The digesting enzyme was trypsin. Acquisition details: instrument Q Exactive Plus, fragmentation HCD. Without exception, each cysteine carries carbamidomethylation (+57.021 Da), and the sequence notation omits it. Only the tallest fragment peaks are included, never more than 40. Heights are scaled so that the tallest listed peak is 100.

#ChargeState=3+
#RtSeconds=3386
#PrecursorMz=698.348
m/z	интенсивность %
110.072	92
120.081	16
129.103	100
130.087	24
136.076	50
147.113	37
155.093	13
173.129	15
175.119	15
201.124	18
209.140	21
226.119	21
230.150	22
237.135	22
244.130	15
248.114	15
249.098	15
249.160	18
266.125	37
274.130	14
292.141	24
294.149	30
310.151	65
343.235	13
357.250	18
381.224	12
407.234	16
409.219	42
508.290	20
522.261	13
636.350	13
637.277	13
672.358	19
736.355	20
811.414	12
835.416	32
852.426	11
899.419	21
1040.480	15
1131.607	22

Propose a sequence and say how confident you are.
- ATHVVQSEVDKYVDDIM[Oxidation]K [almost certain]

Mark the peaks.
129.10: y1-H2O; 110.07: imm. H; 310.15: b3; 136.08: imm. Y; 409.22: b4; 147.11: y1; 835.42: y7-CH4SO; 294.15: y2; 130.09: y1-NH3; 292.14: b3-H2O; 230.15: y2-CH4SO; 237.14: internal HV; 899.42: y7; 209.14: internal HV-CO; 508.29: b5; 736.36: y6; 672.36: y6-CH4SO; 407.23: y3; 244.13: internal DK; 636.35: b6; 343.24: y3-CH4SO; 522.26: y4; 381.22: a4; 852.43: b8